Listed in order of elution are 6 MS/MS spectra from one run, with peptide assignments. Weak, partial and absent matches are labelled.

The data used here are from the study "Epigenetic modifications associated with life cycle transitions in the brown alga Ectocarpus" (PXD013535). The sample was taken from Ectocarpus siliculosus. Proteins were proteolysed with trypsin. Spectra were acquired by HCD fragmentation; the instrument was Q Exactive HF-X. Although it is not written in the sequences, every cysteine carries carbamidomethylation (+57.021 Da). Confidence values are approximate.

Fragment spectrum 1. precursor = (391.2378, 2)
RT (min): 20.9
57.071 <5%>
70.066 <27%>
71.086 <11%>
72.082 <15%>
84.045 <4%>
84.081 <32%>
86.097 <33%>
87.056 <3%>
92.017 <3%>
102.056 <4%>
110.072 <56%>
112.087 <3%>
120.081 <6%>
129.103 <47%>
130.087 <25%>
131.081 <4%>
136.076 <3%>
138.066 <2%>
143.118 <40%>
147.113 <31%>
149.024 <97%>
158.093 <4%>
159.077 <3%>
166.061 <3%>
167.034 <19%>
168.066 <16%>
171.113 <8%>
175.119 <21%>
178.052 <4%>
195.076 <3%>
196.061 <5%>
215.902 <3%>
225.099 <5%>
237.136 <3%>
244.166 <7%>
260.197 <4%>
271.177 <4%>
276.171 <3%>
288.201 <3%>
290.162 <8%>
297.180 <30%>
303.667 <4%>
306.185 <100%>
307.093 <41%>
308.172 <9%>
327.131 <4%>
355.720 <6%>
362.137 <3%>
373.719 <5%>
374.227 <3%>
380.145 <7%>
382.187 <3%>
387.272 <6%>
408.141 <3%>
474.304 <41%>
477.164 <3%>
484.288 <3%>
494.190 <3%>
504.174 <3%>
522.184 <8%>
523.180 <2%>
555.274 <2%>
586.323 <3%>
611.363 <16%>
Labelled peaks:
| m/z | ion |
|---|---|
| 72.082 | V immonium |
| 86.097 | L/I immonium |
| 110.072 | H immonium |
| 112.087 | R-NH3 immonium |
| 143.118 | a2 |
| 158.093 | y1-NH3 |
| 171.113 | b2 |
| 175.119 | y1 |
| 225.099 | int(HS) |
| 237.136 | int(VH) |
| 271.177 | y2-NH3 |
| 288.201 | y2 |
| 290.162 | b3-H2O |
| 297.180 | y5-H2O^2 |
| 306.185 | y5^2 |
| 308.172 | b3 |
| 355.720 | y6^2 |
| 387.272 | y3 |
| 474.304 | y4 |
| 611.363 | y5 |
Best candidate: AVHSVLR - 90%
Share of listed intensity explained: 47%; Bond coverage: 6 of 6; Taxon: Ectocarpus siliculosus; Precursor neutral mass: 780.461 Da; Order not shown by the fragments: none

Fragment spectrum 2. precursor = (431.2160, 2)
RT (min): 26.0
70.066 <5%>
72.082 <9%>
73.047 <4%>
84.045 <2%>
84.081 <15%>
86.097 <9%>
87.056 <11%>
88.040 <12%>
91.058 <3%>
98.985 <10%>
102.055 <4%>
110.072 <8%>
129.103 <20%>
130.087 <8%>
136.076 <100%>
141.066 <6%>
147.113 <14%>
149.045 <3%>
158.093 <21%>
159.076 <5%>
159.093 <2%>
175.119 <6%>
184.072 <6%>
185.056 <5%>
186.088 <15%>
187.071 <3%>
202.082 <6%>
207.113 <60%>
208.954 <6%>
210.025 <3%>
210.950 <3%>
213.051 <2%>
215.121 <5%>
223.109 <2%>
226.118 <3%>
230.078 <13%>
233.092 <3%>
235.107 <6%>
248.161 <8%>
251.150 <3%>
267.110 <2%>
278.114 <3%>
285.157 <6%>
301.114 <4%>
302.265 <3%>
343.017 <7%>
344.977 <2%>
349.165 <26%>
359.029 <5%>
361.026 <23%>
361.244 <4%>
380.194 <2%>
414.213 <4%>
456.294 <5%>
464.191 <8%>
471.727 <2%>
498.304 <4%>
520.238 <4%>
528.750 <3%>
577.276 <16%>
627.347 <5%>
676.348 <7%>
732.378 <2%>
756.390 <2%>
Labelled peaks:
| m/z | ion |
|---|---|
| 72.082 | V immonium |
| 86.097 | L/I immonium |
| 87.056 | a1 |
| 88.040 | D immonium |
| 158.093 | a2 |
| 186.088 | b2 |
| 285.157 | b3 |
| 349.165 | y2 |
| 464.191 | y3 |
| 577.276 | y4 |
| 676.348 | y5 |
Best candidate: NAVIDCR[+14.0157] - 50%
Precursor neutral mass: 860.417 Da

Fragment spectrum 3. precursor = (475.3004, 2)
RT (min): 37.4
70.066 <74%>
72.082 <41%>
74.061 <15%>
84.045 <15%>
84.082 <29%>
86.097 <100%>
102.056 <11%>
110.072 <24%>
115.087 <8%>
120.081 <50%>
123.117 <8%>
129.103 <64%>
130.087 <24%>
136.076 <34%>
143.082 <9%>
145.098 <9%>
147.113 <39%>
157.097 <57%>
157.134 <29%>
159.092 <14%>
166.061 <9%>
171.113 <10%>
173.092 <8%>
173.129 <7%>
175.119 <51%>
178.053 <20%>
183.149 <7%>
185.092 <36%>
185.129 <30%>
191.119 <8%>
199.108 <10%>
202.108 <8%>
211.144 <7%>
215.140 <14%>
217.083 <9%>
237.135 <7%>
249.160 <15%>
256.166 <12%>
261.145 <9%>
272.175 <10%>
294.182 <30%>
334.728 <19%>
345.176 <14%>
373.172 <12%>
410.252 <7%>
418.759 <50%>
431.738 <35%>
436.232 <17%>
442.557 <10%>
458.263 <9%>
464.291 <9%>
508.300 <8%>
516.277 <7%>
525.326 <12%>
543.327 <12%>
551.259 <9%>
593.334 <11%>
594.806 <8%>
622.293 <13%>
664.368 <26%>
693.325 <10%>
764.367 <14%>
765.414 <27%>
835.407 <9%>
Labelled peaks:
| m/z | ion |
|---|---|
| 70.066 | P immonium |
| 74.061 | T immonium |
| 86.097 | L/I immonium |
| 175.119 | y1 |
| 183.149 | a2 |
| 211.144 | b2 |
| 272.175 | y2 |
| 294.182 | b3-H2O |
| 418.759 | y7^2 |
| 508.300 | y4-NH3 |
| 525.326 | y4 |
Best candidate: LPTIPRPR - 75%
Precursor neutral mass: 948.586 Da

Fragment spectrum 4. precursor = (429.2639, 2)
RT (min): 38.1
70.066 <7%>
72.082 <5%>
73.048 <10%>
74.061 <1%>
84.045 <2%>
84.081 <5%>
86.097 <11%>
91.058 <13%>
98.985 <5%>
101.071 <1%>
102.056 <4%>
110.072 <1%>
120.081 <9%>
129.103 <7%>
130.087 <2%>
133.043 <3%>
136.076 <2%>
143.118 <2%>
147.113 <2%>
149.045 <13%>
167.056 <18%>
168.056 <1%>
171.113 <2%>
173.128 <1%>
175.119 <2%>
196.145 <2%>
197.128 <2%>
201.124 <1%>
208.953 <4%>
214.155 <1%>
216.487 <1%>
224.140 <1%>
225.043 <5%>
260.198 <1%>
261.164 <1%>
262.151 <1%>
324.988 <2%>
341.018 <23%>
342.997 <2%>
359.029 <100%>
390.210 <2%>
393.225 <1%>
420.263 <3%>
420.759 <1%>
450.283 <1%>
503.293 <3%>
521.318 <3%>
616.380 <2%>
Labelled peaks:
| m/z | ion |
|---|---|
| 84.045 | Q-NH3 immonium |
| 86.097 | L/I immonium |
| 101.071 | a1 |
| 175.119 | y1 |
| 214.155 | a2 |
| 224.140 | b2-H2O |
| 262.151 | y2 |
| 390.210 | y3 |
| 420.263 | precursor-H2O^2 |
| 503.293 | y4 |
| 616.380 | y5 |
Best candidate: QLLLQSR - 80%
Precursor neutral mass: 856.513 Da

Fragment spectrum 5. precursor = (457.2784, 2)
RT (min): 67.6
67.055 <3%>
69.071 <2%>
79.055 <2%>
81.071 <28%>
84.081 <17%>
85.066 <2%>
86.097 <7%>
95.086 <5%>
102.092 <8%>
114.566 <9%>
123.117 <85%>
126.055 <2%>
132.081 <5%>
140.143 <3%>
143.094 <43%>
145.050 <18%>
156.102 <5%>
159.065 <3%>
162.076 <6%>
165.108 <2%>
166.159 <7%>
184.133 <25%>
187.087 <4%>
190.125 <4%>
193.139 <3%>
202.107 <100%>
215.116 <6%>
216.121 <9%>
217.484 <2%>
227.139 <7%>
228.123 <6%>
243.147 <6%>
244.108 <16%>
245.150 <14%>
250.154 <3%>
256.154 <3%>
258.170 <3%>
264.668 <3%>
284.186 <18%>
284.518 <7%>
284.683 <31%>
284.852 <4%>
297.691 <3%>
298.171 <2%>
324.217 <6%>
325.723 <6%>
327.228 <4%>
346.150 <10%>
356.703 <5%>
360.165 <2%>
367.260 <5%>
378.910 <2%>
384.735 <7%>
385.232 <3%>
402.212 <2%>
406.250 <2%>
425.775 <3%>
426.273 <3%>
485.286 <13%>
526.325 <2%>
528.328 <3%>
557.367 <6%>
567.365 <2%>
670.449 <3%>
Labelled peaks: none
Best candidate: none found
Precursor neutral mass: 912.542 Da

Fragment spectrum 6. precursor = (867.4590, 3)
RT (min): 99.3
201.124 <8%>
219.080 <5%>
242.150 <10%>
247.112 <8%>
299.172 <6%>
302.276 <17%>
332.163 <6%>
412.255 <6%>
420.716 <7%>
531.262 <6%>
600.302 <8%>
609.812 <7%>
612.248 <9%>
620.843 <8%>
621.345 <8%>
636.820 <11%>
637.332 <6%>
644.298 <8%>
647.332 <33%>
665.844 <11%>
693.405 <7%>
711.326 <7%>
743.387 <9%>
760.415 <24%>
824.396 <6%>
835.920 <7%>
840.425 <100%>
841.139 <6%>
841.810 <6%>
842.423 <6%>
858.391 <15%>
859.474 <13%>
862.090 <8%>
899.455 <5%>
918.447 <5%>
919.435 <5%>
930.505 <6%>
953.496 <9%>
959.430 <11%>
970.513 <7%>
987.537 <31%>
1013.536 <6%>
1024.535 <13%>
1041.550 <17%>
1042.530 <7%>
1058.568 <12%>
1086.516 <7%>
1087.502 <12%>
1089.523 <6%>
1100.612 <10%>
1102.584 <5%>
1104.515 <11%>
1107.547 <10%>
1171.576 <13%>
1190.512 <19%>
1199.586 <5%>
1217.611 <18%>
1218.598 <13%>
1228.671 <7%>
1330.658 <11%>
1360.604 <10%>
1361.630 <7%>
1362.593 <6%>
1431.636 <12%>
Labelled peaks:
| m/z | ion |
|---|---|
| 201.124 | a2 |
| 242.150 | int(LGA) |
| 299.172 | int(QLG) |
| 420.716 | b7^2 |
| 647.332 | y6 |
| 743.387 | y7-NH3 |
| 760.415 | y7 |
| 835.920 | b15^2 |
| 840.425 | b7 |
| 859.474 | y8 |
| 930.505 | y9 |
| 970.513 | y10-NH3 |
| 987.537 | y10 |
| 1100.612 | y11 |
| 1228.671 | y12 |
Best candidate: DLPWAEKTGNLFQLGAVLGCAAVR[+14.0157] - 90%
Share of listed intensity explained: 39%; Bond coverage: 8 of 23; Taxon: Ectocarpus siliculosus; Precursor neutral mass: 2599.355 Da; Order not shown by the fragments: D1-K7, T8-F12, G19-R24